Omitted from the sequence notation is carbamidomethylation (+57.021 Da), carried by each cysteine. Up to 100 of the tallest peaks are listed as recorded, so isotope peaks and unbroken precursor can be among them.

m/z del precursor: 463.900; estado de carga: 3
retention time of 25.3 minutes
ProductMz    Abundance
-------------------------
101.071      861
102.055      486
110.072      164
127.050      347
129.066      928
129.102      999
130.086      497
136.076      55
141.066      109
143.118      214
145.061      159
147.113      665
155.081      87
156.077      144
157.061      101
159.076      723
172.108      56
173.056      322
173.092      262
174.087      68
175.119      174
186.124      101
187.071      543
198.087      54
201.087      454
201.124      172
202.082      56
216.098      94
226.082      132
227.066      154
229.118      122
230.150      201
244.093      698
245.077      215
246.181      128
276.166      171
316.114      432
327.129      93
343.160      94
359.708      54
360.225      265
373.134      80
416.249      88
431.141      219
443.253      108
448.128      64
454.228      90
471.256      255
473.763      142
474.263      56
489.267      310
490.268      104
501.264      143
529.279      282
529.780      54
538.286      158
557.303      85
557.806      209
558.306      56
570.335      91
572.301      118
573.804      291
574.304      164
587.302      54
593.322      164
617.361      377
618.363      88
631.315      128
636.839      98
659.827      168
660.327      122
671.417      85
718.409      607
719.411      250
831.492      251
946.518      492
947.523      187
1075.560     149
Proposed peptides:
#1 AGDAEDLTKENVK	99%
Mods: none; Chemical formula: C57H96N16O24; Cleavages seen: 12 of 12; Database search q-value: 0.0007; Species: Synechococcus elongatus; Stretches of unproven order: none
Assigned peaks: 147.113 y_1 | 246.181 y_2 | 360.225 y_3 | 489.267 y_4 | 617.361 y_5 | 718.409 y_6 | 359.708 y_6^2 | 831.492 y_7 | 416.249 y_7^2 | 946.518 y_8 | 473.763 y_8^2 | 1075.560 y_9 | 538.286 y_9^2 | 573.804 y_10^2 | 631.315 y_11^2 | 659.827 y_12^2 | 129.066 b_2 | 244.093 b_3 | 129.102 y_1-H2O | 130.086 y_1-NH3 | 471.256 y_4-H2O | 529.279 y_9-H2O^2 | 226.082 b_3-H2O | 101.071 a_2 | 216.098 a_3 | 145.061 internal GD-CO | 159.076 internal DA-CO | 173.056 internal GD | 173.092 internal AE-CO | 187.071 internal DA | 201.087 internal AE | 201.124 internal DL-CO | 227.066 internal ED-H2O | 229.118 internal DL | 230.150 internal TK | 245.077 internal ED | 316.114 internal DAE | 343.160 internal ENV | 373.134 internal GDAE | 431.141 internal DAED | 102.055 imm. E | 474.263 y_8^2 isotope | 490.268 y_4 isotope | 529.780 y_9-H2O^2 isotope | 574.304 y_10^2 isotope | 618.363 y_5 isotope | 660.327 y_12^2 isotope | 719.411 y_6 isotope | 947.523 y_8 isotope

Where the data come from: Biological source: Synechococcus elongatus PCC 7942 = FACHB-805. Recorded for this sample: strain: PCC 7942; material: isolated thylakoid membranes; genotype: wild type; medium: BG11; treatment: growth light (40 µmol photons m-2 s-1); time: 14 days. Enzyme: trypsin. MS/MS acquired on Q Exactive.